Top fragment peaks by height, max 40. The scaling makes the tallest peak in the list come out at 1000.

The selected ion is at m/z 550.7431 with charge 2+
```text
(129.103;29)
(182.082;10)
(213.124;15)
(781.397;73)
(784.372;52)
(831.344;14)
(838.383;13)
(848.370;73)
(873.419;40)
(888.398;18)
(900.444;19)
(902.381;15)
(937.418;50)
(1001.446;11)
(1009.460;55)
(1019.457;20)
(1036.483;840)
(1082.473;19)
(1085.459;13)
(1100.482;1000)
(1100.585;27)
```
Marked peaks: [(182.082, "y1+"), (781.397, "y6+"), (848.370, "b7+"), (784.372, "b7-CH4SO+"), (831.344, "b7-NH3+"), (902.381, "b8-NH3+"), (1100.482, "parent+")]
Call: GM[Oxidation]DRRTDAY (strong, 90%)
Cleavages seen: 3 of 8
Observed mass: 1099.472 Da
Stretches of unproven order: G1-D3, R4-D7

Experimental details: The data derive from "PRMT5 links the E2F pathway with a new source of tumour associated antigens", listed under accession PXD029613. The sample was sourced from Homo sapiens. Recorded for this sample: strain: HCT116; material: colon cancer cells. Keep in mind that nobody digested this sample with a protease before measuring it. Spectra from Orbitrap Fusion Lumos.